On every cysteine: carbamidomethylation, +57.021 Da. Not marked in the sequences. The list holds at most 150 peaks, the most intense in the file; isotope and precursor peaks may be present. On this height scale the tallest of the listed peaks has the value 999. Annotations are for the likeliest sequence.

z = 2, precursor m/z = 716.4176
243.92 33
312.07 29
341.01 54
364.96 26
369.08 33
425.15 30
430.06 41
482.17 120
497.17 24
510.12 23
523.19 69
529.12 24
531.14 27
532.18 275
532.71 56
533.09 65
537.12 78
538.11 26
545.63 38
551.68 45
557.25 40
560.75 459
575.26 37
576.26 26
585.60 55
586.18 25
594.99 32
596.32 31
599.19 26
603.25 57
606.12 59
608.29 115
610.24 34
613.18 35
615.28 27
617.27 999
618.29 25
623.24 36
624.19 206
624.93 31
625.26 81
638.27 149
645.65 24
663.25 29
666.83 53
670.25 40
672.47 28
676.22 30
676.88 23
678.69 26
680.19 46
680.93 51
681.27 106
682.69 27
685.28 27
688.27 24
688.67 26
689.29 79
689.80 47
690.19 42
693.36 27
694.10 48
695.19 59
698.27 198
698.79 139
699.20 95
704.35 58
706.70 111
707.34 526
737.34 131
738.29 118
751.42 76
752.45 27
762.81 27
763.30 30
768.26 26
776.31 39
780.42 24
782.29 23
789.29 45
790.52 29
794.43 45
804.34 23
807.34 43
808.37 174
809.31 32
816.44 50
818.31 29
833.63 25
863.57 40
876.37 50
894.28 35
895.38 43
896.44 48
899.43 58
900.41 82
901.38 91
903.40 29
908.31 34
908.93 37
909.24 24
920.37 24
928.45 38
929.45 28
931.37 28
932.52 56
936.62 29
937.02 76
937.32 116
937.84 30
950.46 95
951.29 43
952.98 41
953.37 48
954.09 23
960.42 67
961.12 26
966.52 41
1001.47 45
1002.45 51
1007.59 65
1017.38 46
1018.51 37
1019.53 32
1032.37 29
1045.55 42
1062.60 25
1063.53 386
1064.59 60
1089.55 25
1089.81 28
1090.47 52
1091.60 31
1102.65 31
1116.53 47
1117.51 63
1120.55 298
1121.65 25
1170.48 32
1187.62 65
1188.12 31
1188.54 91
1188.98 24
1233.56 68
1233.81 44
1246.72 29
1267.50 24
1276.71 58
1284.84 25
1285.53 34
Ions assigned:
312.07  b3
369.08  b4
425.15  y4
482.17  y5
523.19  b6
532.18  y12 2+
560.75  y13 2+
596.32  a7
608.29  y14-H2O 2+
617.27  y14 2+
624.19  b7
638.27  y7
663.25  b8-H2O
681.27  b8
707.34  parent-H2O 2+
751.42  y8
752.45  y8 isotope
794.43  b9
808.37  y9
809.31  y9 isotope
950.46  b11
951.29  b11 isotope
966.52  y11
1007.59  b12
1063.53  y12
1120.55  y13
1121.65  y13 isotope
1233.56  y14
1276.71  b15
Possible sequences:
#1 VVLGPGTGLGVGGLVH [99%]
Formula: C65H110N18O18 | Mass error: -2.7 ppm | Explained intensity: 46% | Bond coverage: 11 of 15 | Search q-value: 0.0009 | Peptide ends: one end was not made by the enzyme | Residues the ladder does not order: G10-V11, G13-V15

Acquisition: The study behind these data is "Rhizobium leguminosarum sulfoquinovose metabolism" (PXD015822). The sample was taken from Rhizobium cf. leguminosarum. Recorded for this sample: material: whole cell lysate; treatment: sulfoquinovose. Protease: trypsin. MS instrument: LTQ Orbitrap Elite | fragmentation: CID. MS2 resolution: low (0.5 m/z tolerance).